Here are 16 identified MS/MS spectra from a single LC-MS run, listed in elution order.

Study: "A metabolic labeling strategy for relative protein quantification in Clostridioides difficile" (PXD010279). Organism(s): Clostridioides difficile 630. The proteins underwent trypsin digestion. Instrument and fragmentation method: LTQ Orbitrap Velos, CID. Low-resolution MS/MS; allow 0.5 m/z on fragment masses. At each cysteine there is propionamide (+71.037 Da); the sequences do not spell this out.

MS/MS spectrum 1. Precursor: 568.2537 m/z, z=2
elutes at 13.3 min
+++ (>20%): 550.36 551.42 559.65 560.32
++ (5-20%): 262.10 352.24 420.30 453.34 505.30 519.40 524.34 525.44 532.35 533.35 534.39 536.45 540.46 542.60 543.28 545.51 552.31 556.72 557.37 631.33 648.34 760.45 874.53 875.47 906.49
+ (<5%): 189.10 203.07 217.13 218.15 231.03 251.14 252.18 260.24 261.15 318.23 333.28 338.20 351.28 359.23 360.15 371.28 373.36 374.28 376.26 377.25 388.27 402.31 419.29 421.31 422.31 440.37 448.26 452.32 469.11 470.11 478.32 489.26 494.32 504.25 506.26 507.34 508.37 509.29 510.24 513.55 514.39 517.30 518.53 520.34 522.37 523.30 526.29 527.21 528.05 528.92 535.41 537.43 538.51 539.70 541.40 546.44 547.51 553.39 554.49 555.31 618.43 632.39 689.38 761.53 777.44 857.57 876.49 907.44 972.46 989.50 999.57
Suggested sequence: M[Oxidation]NNENEQLK
Match probability: 90%
Annotation: y2 260.24; b2 262.10; b3 376.26; y3 388.27; b4 505.30; b4 M+1 506.26; y4 517.30; parent-H2O++ 559.65; y5 631.33; y5 M+1 632.39; y6 760.45; y6 M+1 761.53; y7 874.53; b8-NH3 972.46; b8 989.50

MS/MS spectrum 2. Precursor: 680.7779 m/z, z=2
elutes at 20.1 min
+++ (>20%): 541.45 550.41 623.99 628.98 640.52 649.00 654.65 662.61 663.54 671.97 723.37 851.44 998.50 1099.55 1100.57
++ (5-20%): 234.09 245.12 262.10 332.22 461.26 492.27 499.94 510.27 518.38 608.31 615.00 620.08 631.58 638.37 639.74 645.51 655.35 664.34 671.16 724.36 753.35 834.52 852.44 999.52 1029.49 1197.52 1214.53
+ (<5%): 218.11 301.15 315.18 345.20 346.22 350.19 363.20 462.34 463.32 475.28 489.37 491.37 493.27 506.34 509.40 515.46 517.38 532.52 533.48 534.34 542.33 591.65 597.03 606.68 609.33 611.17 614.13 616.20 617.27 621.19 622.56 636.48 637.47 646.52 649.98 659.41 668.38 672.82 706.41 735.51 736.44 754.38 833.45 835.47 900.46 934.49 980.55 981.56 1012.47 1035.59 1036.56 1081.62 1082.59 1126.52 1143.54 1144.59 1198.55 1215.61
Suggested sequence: NFTM[Oxidation]QDM[Oxidation]ENAK
Match probability: 99%
Annotation: a2 234.09; b2-NH3 245.12; b2 262.10; y3-NH3 315.18; y3 332.22; b3-H2O 345.20; b3 363.20; y4 461.26; y4 M+1 462.34; b4-H2O 492.27; b4 510.27; y9-H2O++ 541.45; y9++ 550.41; y5 608.31; y5 M+1 609.33; y10++ 623.99; b5 638.37; parent-H2O++ 671.97; y6-NH3 706.41; y6 723.37; y6 M+1 724.36; b6 753.35; b6 M+1 754.38; y7-H2O 833.45; y7 851.44; y7 M+1 852.44; b7 900.46; y8 998.50; y8 M+1 999.52; b8-NH3 1012.47; b8 1029.49; y9 1099.55; y9 M+1 1100.57; b9-NH3 1126.52; b9 1143.54; b9 M+1 1144.59; b10-NH3 1197.52; b10-NH3 M+1 1198.55; b10 1214.53; b10 M+1 1215.61

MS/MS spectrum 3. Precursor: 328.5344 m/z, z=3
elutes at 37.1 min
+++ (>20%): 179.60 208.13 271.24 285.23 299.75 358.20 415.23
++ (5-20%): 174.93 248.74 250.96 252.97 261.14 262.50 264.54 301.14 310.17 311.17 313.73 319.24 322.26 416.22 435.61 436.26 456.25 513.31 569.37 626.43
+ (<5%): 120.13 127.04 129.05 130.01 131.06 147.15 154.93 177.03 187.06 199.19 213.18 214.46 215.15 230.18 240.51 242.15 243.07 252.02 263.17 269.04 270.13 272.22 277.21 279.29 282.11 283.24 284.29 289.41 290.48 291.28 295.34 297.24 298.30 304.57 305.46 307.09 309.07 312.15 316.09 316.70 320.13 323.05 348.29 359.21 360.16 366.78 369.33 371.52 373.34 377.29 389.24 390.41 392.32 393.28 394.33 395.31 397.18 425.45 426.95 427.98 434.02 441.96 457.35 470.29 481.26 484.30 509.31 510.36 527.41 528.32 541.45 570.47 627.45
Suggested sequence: IKDVIGPGGK
Match probability: 99%
Annotation: y1 147.15; y4++ or b3++ 179.60; y5++ 208.13; y3 261.14; b5++ 285.23; b6++ 313.73; y4 358.20; y4 M+1 359.21; y5 415.23; y5 M+1 416.22; y9++ 435.61; b4 456.25; b4 M+1 457.35; y6 528.32; b5 569.37; b5 M+1 570.47; b6 626.43

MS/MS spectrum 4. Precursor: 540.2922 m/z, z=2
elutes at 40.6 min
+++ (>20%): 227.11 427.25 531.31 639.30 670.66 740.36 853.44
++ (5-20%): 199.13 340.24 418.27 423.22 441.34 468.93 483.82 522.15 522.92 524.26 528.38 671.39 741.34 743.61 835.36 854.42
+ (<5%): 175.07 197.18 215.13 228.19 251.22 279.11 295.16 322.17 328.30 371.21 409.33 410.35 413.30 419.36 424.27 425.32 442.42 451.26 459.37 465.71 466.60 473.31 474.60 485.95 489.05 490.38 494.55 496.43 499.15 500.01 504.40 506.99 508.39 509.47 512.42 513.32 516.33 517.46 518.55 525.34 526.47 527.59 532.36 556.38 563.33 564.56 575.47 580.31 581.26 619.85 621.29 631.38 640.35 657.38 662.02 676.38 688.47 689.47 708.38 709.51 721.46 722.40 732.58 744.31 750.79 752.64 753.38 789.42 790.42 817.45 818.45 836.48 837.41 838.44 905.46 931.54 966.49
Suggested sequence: LLLTDTTM[Oxidation]R
Match probability: 99%
Annotation: a2 199.13; b2 227.11; b3 340.24; y7-H2O++ 418.27; y3 423.22; y3 M+1 424.27; y7++ 427.25; b4 441.34; b4 M+1 442.42; y8++ 483.82; y4 524.26; y4 M+1 525.34; a5 528.38; parent-H2O++ 531.31; b5 556.38; y5-H2O 621.29; y5 639.30; y5 M+1 640.35; b6 657.38; y6-H2O 722.40; y6 740.36; y6 M+1 741.34; y7-H2O 835.36; y7-H2O M+1 836.48; y7 853.44; y7 M+1 854.42; y8 966.49

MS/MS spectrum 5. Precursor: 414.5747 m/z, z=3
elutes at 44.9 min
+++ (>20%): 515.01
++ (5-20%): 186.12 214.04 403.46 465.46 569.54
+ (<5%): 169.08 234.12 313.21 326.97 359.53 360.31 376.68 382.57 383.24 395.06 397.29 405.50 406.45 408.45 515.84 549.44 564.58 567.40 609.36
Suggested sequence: NVVLKPLDESK
Match probability: 99%
Annotation: a2 186.12; b2 214.04; b3 313.21; y8++ 465.46; y9++ 515.01; y10++ 564.58

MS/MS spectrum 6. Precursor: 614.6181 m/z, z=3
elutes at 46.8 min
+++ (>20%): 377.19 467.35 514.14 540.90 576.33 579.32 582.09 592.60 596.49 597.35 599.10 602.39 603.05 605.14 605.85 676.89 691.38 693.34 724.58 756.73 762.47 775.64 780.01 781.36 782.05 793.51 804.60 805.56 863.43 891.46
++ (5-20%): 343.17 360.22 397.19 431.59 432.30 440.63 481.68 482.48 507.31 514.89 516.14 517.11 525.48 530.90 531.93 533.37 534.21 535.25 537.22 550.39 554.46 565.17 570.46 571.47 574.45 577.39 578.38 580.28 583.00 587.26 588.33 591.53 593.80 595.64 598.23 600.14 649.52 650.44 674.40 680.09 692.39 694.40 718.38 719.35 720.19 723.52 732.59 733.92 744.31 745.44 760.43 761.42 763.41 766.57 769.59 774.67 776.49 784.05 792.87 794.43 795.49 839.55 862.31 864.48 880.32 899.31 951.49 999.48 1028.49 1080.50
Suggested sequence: YENSADLSAEANSITEK
Match probability: 99%
Annotation: y3-NH3 360.22; y3 377.19; b9-H2O++ 467.35; y10++ 525.48; b10++ 540.90; b5 565.17; b11++ 576.33; y11++ 582.09; y6-NH3 674.40; b13++ 676.89; y6 691.38; y6 M+1 692.39; y14++ 718.38; b14-H2O++ 724.58; y7-NH3 745.44; y7 762.47; y7 M+1 763.41; y15++ 775.64; b15++ 784.05; b8 880.32; y8 891.46; b9 951.49; b10 1080.50

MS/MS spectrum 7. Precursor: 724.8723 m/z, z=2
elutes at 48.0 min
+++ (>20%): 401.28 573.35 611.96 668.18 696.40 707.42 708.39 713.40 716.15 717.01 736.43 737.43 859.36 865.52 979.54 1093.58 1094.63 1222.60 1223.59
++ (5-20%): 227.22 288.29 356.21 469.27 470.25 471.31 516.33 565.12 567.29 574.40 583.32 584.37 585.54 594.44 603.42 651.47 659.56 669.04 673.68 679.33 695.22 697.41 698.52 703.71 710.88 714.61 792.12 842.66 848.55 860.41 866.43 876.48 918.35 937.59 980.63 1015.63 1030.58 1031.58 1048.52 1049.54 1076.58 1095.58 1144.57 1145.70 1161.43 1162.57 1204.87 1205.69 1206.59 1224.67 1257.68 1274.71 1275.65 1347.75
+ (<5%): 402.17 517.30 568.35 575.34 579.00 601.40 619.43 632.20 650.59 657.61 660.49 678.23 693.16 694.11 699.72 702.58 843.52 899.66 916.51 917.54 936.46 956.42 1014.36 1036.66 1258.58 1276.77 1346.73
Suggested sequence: IIENNEYGDIIR
Match probability: 99%
Annotation: b2 227.22; y2 288.29; b3 356.21; y3 401.28; y3 M+1 402.17; b4 470.25; y4 516.33; y4 M+1 517.30; b5-NH3 567.29; b5-NH3 M+1 568.35; y5 573.35; y5 M+1 574.40; b5 584.37; y10++ 611.96; y11-H2O++ 659.56; b6-NH3 696.40; b6-NH3 M+1 697.41; b6 713.40; parent-H2O++ 716.15; y6 736.43; y6 M+1 737.43; b7-NH3 859.36; b7-NH3 M+1 860.41; y7 865.52; y7 M+1 866.43; b7 876.48; b8-NH3 916.51; y8 979.54; y8 M+1 980.63; b9-H2O 1030.58; b9 1048.52; b9 M+1 1049.54; y9-NH3 1076.58; y9 1093.58; y9 M+1 1094.63; b10-NH3 1144.57; y10 1222.60; y10 M+1 1223.59; b11-NH3 1257.68; b11-NH3 M+1 1258.58; b11 1274.71; b11 M+1 1275.65

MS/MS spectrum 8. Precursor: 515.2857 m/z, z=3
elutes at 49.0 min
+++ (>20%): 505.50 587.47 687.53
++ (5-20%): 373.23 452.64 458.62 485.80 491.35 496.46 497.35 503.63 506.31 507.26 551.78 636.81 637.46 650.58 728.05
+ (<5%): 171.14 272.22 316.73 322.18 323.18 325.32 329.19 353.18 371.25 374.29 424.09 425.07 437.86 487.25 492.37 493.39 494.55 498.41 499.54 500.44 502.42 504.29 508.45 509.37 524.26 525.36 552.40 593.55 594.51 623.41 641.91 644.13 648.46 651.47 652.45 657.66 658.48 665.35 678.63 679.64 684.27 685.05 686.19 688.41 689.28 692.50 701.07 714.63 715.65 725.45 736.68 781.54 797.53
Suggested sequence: AVTVAVEELKNQSR
Match probability: 99%
Annotation: b2 171.14; b4-H2O 353.18; y12-H2O+++ 452.64; y12+++ 458.62; y13-H2O+++ 485.80; y4-NH3 487.25; y8++ 502.42; y4 504.29; y9++ 551.78; y10++ 587.47; y11++ 636.81; y12++ 687.53

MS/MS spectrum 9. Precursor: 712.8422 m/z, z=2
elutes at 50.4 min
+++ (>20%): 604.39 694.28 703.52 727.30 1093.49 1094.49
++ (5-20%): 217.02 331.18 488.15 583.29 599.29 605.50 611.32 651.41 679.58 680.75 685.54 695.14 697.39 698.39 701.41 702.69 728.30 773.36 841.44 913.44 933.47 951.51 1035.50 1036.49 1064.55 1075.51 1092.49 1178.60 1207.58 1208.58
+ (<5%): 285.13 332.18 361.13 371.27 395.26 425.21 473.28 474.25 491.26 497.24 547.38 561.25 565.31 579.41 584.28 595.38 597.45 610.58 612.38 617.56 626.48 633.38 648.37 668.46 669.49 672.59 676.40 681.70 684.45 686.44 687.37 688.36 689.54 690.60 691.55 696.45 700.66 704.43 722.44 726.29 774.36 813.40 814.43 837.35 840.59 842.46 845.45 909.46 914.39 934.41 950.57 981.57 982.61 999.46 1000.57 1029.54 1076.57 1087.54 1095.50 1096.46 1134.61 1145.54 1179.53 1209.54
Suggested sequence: M[Oxidation]VNLNDAYEIAR
Match probability: 90%
Annotation: b3 361.13; b4 474.25; y5-H2O 633.38; y5 651.41; y6 722.44; y8-H2O 933.47; y8 951.51; y9 1064.55; y10 1178.60

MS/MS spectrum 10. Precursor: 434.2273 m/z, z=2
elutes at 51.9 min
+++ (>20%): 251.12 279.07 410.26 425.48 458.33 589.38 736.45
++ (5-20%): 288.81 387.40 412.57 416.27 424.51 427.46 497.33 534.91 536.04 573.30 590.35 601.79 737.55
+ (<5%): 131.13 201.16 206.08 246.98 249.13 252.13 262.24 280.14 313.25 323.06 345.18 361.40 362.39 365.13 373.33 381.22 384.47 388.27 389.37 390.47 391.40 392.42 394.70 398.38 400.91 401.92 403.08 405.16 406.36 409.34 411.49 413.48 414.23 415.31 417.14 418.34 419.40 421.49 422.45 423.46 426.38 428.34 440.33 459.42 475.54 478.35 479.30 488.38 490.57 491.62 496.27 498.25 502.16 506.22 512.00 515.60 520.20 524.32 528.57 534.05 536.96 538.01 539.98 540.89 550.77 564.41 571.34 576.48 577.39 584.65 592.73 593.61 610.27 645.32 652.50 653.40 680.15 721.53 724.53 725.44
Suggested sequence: MFMPTLK
Match probability: 98%
Annotation: a2 251.12; b2 279.07; b3 410.26; parent-H2O++ 425.48; y4 458.33; y4 M+1 459.42; y5-H2O 571.34; y5 589.38; y5 M+1 590.35; y6 736.45; y6 M+1 737.55

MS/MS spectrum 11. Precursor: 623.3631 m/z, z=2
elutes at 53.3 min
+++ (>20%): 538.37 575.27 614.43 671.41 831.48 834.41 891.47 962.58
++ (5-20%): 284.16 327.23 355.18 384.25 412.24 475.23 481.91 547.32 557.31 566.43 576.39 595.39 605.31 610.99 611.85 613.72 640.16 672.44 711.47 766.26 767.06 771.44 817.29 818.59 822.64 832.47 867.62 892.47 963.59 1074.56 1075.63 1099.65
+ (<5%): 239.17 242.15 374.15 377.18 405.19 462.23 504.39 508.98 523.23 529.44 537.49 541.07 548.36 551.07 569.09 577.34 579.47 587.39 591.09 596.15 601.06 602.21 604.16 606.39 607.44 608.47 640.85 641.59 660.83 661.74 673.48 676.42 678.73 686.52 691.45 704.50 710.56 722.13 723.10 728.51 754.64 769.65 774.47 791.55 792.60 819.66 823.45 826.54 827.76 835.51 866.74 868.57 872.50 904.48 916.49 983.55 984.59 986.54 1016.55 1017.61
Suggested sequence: GILAGYPVTNIK
Match probability: 99%
Annotation: y2-H2O 242.15; b3 284.16; b4 355.18; y3 374.15; a5 384.25; b5 412.24; y4 475.23; y10++ 538.37; a6 547.32; b6-H2O or y5-NH3 557.31; b6 575.27; b6 M+1 576.39; parent-H2O++ 614.43; y6 671.41; b8 771.44; y7 834.41; y7 M+1 835.51; b9 872.50; y8 891.47; y8 M+1 892.47; y9 962.58; y9 M+1 963.59; b10 986.54; y10 1075.63; b11 1099.65

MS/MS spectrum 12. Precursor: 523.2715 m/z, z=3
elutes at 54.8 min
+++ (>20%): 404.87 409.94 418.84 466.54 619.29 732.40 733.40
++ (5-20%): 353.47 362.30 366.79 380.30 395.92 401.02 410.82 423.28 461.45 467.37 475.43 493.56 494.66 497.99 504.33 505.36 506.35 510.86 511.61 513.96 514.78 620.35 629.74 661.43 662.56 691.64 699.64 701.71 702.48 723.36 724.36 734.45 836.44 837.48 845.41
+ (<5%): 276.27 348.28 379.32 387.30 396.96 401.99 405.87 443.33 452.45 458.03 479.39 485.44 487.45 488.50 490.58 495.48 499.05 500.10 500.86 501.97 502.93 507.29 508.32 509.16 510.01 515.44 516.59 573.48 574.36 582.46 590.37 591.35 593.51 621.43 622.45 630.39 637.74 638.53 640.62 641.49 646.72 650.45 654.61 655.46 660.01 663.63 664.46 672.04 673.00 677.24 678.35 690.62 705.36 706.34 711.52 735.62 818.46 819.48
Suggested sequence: LQHENTLLDVEEK
Match probability: 99%
Annotation: y2 276.27; y6++ 366.79; b3 379.32; b7-H2O++ 409.94; b7++ 418.84; b8++ 475.43; y4 504.33; b4 508.32; y5 619.29; y5 M+1 620.35; b6 723.36; b6 M+1 724.36; y6 732.40; y6 M+1 733.40; b7 836.44; b7 M+1 837.48

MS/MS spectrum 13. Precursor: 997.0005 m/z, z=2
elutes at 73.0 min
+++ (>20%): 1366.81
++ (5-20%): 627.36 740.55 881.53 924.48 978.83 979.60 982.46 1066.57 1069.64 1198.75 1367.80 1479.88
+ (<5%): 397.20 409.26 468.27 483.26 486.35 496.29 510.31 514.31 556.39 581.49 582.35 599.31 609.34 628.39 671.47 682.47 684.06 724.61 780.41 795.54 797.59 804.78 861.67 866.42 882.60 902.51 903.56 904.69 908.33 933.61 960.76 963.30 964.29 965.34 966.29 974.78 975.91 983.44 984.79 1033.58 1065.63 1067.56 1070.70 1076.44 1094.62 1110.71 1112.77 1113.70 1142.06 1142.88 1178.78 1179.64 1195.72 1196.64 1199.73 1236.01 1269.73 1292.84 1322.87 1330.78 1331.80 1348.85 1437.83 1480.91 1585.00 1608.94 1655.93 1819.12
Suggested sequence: GDVIELPAESTPIDFAYR
Match probability: 99%
Annotation: b5-H2O 496.29; b5 514.31; y4 556.39; b6-H2O 609.34; b6 627.36; b6 M+1 628.39; y5 671.47; y12++ 684.06; y13++ 740.55; y7 881.53; y7 M+1 882.60; b9 924.48; y8 982.46; y8 M+1 983.44; y9 1069.64; y9 M+1 1070.70; b11-H2O 1094.62; b11 1112.77; b11 M+1 1113.70; y10 1198.75; y10 M+1 1199.73; y11 1269.73; b13 1322.87; y12-H2O 1348.85; y12 1366.81; y12 M+1 1367.80; b14 1437.83; y13 1479.88; y13 M+1 1480.91; b15 1585.00; y14 1608.94; b16 1655.93

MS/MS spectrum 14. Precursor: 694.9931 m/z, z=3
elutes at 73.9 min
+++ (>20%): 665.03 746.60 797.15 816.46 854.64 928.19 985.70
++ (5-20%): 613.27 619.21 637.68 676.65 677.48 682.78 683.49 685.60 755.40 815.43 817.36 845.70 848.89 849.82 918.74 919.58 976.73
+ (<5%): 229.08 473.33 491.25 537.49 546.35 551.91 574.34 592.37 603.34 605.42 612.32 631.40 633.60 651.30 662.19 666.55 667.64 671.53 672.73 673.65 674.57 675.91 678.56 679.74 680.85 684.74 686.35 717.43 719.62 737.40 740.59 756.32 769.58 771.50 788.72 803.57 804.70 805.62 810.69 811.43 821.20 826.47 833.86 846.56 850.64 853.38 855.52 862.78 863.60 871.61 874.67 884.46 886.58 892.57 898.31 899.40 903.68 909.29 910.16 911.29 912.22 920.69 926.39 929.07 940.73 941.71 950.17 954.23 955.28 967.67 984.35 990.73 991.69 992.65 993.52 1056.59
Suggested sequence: IDFDTYPEYIHEAVNEK
Match probability: 99%
Annotation: b2 229.08; b5 592.37; y11++ 665.03; y12++ 746.60; b6 755.40; b6 M+1 756.32; y13++ 797.15; y7 826.47; y14++ 854.64; y15++ 928.19; y16++ 985.70

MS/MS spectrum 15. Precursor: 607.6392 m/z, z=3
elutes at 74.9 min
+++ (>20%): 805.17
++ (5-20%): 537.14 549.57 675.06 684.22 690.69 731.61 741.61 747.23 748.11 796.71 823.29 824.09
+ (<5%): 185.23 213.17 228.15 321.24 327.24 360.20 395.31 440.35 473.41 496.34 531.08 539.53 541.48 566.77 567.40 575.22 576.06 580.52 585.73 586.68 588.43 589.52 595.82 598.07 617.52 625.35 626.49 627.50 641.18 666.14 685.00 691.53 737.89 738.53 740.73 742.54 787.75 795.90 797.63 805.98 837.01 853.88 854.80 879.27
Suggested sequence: IVFLDTPGHEAFTSMR
Match probability: 99%
Annotation: a2 185.23; b2 213.17; b3 360.20; y10++ 566.77; y11++ 617.52; y5 641.18; y12++ 675.06; y13++ 731.61; y14-NH3++ 796.71; y14++ 805.17; y7-H2O 823.29

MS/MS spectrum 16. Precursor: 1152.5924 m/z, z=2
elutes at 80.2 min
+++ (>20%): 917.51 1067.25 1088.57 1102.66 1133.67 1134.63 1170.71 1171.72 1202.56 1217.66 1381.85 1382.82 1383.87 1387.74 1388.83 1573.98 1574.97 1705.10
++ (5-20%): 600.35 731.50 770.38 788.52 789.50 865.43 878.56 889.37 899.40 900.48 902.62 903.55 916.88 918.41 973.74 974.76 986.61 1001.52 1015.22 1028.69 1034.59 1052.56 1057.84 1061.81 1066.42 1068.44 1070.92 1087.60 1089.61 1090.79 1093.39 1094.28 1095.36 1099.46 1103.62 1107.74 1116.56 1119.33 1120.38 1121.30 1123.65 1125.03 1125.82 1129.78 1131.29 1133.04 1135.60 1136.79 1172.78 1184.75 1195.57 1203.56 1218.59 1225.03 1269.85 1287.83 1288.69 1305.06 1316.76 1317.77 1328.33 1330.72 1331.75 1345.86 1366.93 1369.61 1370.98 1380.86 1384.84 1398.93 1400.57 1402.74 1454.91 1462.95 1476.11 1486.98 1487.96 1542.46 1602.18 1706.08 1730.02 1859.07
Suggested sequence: KENEVMSVGLDTVNNVESLVK
Match probability: 99%
Annotation: b5 600.35; b6 731.50; y7 788.52; b8-H2O 899.40; y8 or y17++ 902.62; b8 917.51; b8 M+1 918.41; y9 1001.52; b10 1087.60; y20++ 1088.57; y10 1102.66; y10 M+1 1103.62; b11 1202.56; b11 M+1 1203.56; y11 1217.66; y11 M+1 1218.59; y12 1330.72; y12 M+1 1331.75; y13 1387.74; y13 M+1 1388.83; b13 1402.74; y14 1486.98; y14 M+1 1487.96; y15 1573.98; y15 M+1 1574.97